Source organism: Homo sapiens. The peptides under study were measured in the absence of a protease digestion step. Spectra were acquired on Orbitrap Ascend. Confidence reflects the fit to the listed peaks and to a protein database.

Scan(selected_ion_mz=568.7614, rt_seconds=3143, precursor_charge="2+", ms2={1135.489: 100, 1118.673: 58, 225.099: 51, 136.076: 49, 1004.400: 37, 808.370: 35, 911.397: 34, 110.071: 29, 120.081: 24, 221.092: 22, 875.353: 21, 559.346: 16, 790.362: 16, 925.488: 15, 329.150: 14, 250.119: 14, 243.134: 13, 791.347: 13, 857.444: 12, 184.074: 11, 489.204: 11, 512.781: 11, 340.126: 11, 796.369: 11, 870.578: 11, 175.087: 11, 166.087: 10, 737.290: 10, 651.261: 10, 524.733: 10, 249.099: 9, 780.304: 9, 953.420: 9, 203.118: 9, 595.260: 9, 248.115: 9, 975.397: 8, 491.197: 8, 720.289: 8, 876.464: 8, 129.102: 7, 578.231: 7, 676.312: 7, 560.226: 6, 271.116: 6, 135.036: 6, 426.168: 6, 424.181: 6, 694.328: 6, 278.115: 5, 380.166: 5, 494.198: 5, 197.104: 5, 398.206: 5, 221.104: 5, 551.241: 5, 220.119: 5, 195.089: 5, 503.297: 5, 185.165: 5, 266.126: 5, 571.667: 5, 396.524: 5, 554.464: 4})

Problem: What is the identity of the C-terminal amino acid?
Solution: Phenylalanine, i.e. F.

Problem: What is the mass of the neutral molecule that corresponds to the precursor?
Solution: 1135.508 Da, calculated as (m/z − 1.00728) × 2.

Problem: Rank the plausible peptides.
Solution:
- QHNQSVNYF | 99%

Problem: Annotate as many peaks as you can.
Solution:
ion	m/z
immonium H	110.071
immonium F	120.081
immonium Y	136.076
y1	166.087
b2-H2O	248.115
b2-NH3	249.099
b2	266.126
y2	329.150
b3	380.166
y3-NH3	426.168
b4-NH3	491.197
b5-NH3	578.231
b5	595.260
b6-H2O	676.312
b6	694.328
b7-H2O	790.362
b7-NH3	791.347
b7	808.370
b8-H2O	953.420

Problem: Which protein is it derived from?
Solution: A-kinase anchor protein 13 (AKAP13, Q12802), residues 2103 to 2111.